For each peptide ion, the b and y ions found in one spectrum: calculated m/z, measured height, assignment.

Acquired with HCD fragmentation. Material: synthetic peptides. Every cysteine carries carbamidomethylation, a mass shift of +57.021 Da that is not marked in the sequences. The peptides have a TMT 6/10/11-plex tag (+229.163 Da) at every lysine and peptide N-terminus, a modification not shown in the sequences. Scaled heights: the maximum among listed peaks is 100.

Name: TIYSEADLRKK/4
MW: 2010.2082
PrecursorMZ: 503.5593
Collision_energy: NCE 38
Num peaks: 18
331.218 6 b1
334.911 100 y4 3+
367.270 5 y2 2+
373.253 2 y5 3+
376.276 3 y1
396.932 8 y6 3+
444.302 11 b2
501.863 4 y4 2+
523.312 2 y9 3+
561.006 2 y10 3+
594.895 1 y6 2+
607.365 6 b3
694.397 5 b4
702.932 3 y8 2+
784.464 5 y9 2+
823.440 5 b5
841.006 2 y10 2+
1009.504 12 b7

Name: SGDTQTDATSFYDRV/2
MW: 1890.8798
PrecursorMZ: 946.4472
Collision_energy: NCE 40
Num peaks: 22
274.187 79 y2
317.202 21 b1
374.224 11 b2
389.214 3 y3
489.251 100 b3
552.278 3 y4
590.298 19 b4
699.346 5 y5
718.357 24 b5
786.378 5 y6
819.405 8 b6
887.426 5 y7
887.908 3 b14 2+
934.432 46 b7
958.463 45 y8
1005.469 9 b8
1073.490 5 y9
1106.516 3 b9
1174.537 4 y10
1193.548 5 b10
1302.596 2 y11
1403.644 11 y12

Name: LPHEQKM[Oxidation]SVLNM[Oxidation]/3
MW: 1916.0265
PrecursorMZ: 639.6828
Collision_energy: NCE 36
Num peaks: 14
166.053 100 y1
280.096 54 y2
289.187 41 b3 2+
343.254 90 b1
353.708 28 b4 2+
393.180 13 y3
417.737 31 b5 2+
440.307 18 b2
577.366 38 b3
596.366 33 b6 2+
706.409 10 b4
713.400 21 b8 2+
762.934 21 b9 2+
819.476 13 b10 2+

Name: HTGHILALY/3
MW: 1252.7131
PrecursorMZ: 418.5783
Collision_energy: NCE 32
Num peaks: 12
182.081 33 y1
295.165 2 y2
331.682 100 b4 2+
365.218 2 y6 2+
367.229 1 b1
388.224 66 b5 2+
444.766 38 b6 2+
468.277 2 b2
480.285 18 b7 2+
525.298 12 b3
662.357 39 b4
775.441 3 b5

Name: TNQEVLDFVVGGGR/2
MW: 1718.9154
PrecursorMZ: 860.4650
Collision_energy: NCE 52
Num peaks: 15
175.119 74 y1
232.140 15 y2
289.162 17 y3
331.218 74 b1
346.183 36 y4
445.252 82 y5
544.320 14 y6
573.319 69 b3
691.389 46 y7
702.362 100 b4
801.430 22 b5
806.416 3 y8
914.514 4 b6
919.500 2 y9
1029.541 21 b7

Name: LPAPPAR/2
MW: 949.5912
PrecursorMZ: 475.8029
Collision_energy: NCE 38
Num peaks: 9
175.119 47 y1
220.634 4 y4 2+
246.156 1 y2
343.209 4 y3
343.254 72 b1
440.262 20 y4
511.344 56 b3
608.352 100 y6
776.487 4 b6

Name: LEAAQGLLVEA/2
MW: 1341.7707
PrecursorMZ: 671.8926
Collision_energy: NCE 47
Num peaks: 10
219.098 1 y2
343.254 18 b1
472.297 36 b2
543.334 59 b3
544.334 9 y5
614.371 53 b4
742.430 36 b5
799.451 100 b6
800.451 25 y8
912.535 15 b7

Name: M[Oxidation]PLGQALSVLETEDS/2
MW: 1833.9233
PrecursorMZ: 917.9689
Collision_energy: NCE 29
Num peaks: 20
106.050 5 y1
221.077 22 y2
350.119 12 y3
377.206 51 b1
451.167 49 y4
580.210 22 y5
587.342 29 b3
644.364 10 b4
693.294 32 y6
772.422 49 b5
792.362 7 y7
843.460 73 b6
879.394 7 y8
956.544 95 b7
992.478 2 y9
1043.576 61 b8
1142.644 100 b9
1255.728 59 b10
1384.771 41 b11
1485.818 5 b12

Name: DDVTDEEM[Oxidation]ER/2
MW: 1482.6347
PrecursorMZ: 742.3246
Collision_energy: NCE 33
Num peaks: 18
175.119 67 y1
304.162 12 y2
345.197 41 b1
451.197 16 y3
460.224 100 b2
559.292 21 b3
580.240 13 y4
660.340 13 b4
709.282 41 y5
775.367 73 b5
824.309 2 y6
904.410 19 b6
925.357 4 y7
1024.425 10 y8
1033.452 19 b7
1139.452 4 y9
1180.488 3 b8
1309.530 3 b9